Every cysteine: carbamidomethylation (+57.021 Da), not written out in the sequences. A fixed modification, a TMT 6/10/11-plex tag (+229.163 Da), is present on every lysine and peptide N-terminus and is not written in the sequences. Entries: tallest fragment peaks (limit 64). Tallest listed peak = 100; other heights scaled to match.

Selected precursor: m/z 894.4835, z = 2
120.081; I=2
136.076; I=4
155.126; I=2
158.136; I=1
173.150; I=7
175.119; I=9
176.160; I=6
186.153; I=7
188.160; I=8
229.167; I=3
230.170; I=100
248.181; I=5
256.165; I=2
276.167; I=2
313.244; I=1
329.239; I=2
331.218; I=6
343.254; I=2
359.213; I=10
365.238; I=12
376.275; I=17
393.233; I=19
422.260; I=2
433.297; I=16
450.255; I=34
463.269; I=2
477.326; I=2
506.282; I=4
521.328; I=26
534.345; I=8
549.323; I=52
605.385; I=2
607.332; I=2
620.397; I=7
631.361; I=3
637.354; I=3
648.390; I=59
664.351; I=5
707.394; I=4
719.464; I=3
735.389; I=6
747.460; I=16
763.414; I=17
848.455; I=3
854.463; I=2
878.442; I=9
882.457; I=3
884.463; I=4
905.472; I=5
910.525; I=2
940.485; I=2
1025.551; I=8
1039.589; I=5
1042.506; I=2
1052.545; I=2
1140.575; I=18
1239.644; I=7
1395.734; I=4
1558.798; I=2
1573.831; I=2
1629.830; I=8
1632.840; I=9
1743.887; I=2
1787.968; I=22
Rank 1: YGVVVYDENSGK (near certain, 99%)
Elemental formula: C75[13C]8H128N16[15N]2O25; Monoisotopic mass: 1786.9507 Da; Mass error: +1.0 ppm; Explained intensity: 74%; Bonds covered: 9 of 11; Observed mass: 1786.952 Da
Fragment annotation:
  230.170 intact tag
  648.390 b4
  549.323 b3
  450.255 b2
  521.328 a3
  1787.968 precursor
  393.233 b1
  1140.575 y8
  763.414 y5
  376.275 y1
  433.297 y2
  747.460 b5
  365.238 a1
  878.442 y6
  1025.551 b7
  1239.644 y9
  620.397 a4
  1395.734 y11
  136.076 imm Y
  719.464 a5
  910.525 b6
  256.165 GVV internal
  422.260 a2

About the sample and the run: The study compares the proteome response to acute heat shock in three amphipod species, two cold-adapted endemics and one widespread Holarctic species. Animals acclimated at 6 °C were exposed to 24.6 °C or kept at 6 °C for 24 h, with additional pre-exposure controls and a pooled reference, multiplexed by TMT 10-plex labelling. Experimental condition: organism: Eulimnogammarus cyaneus; material: whole body; mixed conditions: heat shock (24.6 °C, 24 h), control 6 °C before and after exposition, pooled reference. Cleaved with trypsin. Which instrument? Q Exactive. The peak lists were processed by MaxQuant, which moves fragments of known charge to their 1+ m/z.